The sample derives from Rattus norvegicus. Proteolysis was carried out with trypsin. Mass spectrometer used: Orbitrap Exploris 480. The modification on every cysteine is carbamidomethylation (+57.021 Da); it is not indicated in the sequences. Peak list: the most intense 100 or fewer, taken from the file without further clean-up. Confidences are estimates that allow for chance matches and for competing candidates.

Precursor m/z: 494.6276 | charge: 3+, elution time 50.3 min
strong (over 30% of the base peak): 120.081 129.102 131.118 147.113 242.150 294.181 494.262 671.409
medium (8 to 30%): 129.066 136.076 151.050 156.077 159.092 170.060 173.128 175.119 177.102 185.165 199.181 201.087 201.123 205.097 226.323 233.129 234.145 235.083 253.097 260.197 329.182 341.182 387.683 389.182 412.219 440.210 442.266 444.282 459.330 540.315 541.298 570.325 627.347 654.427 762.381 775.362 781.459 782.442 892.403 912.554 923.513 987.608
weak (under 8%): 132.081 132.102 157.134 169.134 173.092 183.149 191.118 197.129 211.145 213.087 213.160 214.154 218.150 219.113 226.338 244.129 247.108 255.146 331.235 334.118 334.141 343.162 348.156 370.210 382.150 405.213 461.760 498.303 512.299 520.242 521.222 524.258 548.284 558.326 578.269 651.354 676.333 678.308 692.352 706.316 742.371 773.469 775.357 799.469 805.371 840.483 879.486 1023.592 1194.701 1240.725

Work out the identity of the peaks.
y6 = 671.409 | b2 = 242.150 | b3 = 329.182 | y7-NH3 = 782.442 | y2 = 260.197 | b4 = 442.266 | y7-H2O = 781.459 | y8 = 912.554 | y4 = 459.330 | b5 = 570.325 | a2 = 214.154 | y11 = 1240.725 | y7 = 799.469 | y9-NH3^2 = 512.299 | y3 = 331.235 | y9-NH3 = 1023.592 | y1 = 132.102

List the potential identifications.
LQSLQLQPDKAKL (99%)

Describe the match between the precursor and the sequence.
Referenced to the computed m/z of 494.6277, the error is -0.2 ppm.

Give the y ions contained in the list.
y1, y2, y3, y4, y6, y7, y8 and y11.

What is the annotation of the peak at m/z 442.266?
The signal at m/z 442.266 corresponds to b4, namely the first 4 residues (LQSL), charge 1+.

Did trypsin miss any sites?
Missed cleavage count: 2; located after K10 and K12.